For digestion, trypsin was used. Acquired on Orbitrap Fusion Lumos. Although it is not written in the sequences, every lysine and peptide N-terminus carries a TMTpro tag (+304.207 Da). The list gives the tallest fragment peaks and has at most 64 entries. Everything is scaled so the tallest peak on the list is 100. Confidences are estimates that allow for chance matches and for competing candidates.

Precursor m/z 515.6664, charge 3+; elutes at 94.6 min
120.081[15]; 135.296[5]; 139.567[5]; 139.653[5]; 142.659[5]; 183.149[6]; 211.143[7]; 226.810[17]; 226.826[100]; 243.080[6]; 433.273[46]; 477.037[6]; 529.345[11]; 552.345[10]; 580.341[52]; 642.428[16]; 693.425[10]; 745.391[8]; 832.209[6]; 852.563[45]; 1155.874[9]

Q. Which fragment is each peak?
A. 529.345 = y4, 642.428 = y5, 852.563 = y7, 433.273 = b1, 580.341 = b2, 693.425 = b3, 552.345 = a2, 183.149 = internal-LP-CO, 211.143 = internal-LP, 120.081 = immonium F

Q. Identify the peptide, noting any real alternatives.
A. {"QFLPLIQLLR": 0.99}